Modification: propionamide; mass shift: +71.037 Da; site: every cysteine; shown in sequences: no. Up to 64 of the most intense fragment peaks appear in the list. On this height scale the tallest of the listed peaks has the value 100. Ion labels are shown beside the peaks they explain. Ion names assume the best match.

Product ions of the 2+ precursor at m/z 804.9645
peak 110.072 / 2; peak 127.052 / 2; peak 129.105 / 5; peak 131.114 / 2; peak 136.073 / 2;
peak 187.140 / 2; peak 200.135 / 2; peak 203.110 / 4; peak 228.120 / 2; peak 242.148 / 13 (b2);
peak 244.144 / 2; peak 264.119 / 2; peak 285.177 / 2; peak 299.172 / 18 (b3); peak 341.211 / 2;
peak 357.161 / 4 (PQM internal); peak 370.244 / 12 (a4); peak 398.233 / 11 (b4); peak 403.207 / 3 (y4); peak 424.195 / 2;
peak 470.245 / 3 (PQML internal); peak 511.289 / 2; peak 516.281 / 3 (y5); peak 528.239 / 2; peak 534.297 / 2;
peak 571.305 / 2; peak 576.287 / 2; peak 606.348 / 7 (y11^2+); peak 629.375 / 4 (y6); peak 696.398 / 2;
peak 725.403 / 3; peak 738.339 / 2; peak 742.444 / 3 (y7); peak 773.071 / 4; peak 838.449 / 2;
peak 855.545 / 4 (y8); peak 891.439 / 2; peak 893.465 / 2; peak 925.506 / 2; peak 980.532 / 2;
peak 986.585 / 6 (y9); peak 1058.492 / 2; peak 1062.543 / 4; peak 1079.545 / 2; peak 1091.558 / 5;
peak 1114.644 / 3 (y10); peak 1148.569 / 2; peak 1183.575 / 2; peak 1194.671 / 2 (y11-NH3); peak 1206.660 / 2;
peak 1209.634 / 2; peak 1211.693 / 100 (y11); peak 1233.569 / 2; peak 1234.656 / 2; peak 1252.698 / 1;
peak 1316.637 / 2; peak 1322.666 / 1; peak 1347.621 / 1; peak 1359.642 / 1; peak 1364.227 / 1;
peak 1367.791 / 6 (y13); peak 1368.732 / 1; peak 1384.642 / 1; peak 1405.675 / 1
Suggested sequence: LQGVPQMLILLNGGR, secure
Mods: none
Formula: C71H125N21O19S
Theoretical neutral mass: 1607.9181 Da
Precursor error: -2.3 ppm
Bond coverage: 10 of 14
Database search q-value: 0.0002
Precursor neutral mass: 1607.914 Da
Residues whose order the peaks leave open: L1-Q2, N12-R15

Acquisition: The sample was sourced from Dicentrarchus labrax. Experimental condition: run type: pooled QC. Proteins were subjected to digestion with trypsin. Acquisition instrument: TripleTOF 5600.